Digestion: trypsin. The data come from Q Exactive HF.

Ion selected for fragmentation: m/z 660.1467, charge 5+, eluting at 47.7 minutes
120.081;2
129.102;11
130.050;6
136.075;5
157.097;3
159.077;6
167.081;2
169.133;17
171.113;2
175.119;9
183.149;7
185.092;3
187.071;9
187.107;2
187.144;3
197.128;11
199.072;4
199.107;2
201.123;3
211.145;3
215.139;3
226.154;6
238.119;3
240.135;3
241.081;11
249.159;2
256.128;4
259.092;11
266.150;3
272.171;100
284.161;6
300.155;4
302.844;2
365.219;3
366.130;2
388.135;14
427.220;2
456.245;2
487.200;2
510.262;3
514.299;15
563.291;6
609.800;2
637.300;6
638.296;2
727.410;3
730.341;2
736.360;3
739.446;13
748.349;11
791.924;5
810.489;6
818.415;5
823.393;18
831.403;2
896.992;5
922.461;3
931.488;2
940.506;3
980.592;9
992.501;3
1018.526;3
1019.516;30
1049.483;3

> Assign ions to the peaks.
[(175.119, "y1 +R"), (514.299, "y4 +PLE"), (739.446, "y6 +PK"), (810.489, "y7 +A"), (980.592, "y9 +GL"), (727.410, "y13^2+"), (791.924, "y14^2+ +E"), (896.992, "y16^2+ +PI"), (940.506, "y17^2+ +S"), (130.050, "b1 +[Acetyl]-S"), (259.092, "b2 +E"), (388.135, "b3 +E"), (487.200, "b4 +V"), (1049.483, "b9"), (922.461, "b17^2+"), (730.341, "b20^3+ +SEE"), (241.081, "b2-H2O"), (831.403, "b7-H2O"), (238.119, "internal APS-H2O"), (256.128, "internal APS"), (427.220, "internal SPIE"), (456.245, "internal PSAIS"), (563.291, "internal PKHEA")]

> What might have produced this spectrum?
- [Acetyl]-SEEVPKHEAPSAISPIESEEKGLAPKPLER (confidence 99%)
Further peaks fit a co-eluting peptide: DAIPVSVSYDPR, charge 2, m/z 659.84; its peaks: b2 187.071, y2 272.171, b3 300.155, y6 736.360, y7 823.393, y9 1019.516